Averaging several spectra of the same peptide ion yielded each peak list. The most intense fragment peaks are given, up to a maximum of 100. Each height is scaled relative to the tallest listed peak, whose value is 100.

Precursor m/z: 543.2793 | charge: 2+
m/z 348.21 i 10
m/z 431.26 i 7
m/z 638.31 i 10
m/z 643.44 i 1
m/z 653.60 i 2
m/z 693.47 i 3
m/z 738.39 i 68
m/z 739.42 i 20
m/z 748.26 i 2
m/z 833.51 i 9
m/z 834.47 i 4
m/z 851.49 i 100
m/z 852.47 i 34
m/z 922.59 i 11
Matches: {"YALTFDEVK": "90%"}
Modified residues: none
Molecular formula: C51H76N10O16
Theoretical neutral mass: 1084.5441 Da
Bonds covered: 3 of 8
Order not fixed by the main ion series: T4-K9
Peak annotations:
m/z 738.39: y6
m/z 851.49: y7 +L
m/z 922.59: y8 +A
m/z 348.21: b3 +YAL
m/z 833.51: y7-H2O
m/z 431.26: b4-H2O
m/z 693.47: b6-H2O
m/z 739.42: y6 iso1
m/z 852.47: y7 iso1

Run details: The material is from Plasmodium falciparum. Fragmentation mode: CID. Fragment tolerance: 0.5 m/z.